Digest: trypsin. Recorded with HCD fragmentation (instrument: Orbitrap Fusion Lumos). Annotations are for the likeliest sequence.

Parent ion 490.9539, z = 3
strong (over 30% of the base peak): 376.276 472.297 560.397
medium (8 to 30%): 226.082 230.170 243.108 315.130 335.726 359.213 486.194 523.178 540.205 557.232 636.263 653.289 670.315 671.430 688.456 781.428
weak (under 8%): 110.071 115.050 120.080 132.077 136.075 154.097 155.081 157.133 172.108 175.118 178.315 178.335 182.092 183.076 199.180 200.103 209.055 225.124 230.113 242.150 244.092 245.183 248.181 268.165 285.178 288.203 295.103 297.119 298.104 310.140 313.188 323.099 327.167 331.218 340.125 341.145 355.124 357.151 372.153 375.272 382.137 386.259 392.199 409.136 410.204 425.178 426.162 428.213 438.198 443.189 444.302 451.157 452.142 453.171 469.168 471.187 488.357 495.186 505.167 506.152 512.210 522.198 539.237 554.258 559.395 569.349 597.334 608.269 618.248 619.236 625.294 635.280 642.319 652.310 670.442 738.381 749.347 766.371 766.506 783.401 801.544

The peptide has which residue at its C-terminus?
K, lysine.

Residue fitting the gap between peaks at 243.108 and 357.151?
Observed difference: 114.043. Matching residue: asparagine (N). Residue mass: 114.043.

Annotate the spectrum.
376.276 is y1, 245.183 is y2²⁺, 560.397 is y3, 688.456 is y4, 801.544 is y5, 243.108 is b2, 357.151 is b3, 486.194 is b4, 557.232 is b5, 670.315 is b6, 783.401 is b7, 670.442 is y4-H2O, 671.430 is y4-NH3, 226.082 is b2-NH3, 340.125 is b3-NH3, 469.168 is b4-NH3, 540.205 is b5-NH3, 652.310 is b6-H2O, 653.289 is b6-NH3, 766.371 is b7-NH3, 642.319 is a6, 172.108 is internal-QA-CO, 200.103 is internal-QA, 242.150 is internal-LQ, 244.092 is internal-NE, 297.119 is internal-NEA-H2O, 313.188 is internal-LQA, 315.130 is internal-NEA, 372.153 is internal-QNE, 428.213 is internal-NEAL, 443.189 is internal-QNEA, 230.170 is cleaved tag

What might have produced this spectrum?
NQNEALLQAIK[TMT6plex] [firm]

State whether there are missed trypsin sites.
No, none.

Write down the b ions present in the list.
b2, b3, b4, b5, b6 and b7.

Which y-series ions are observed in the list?
y1, y2, y3, y4 and y5.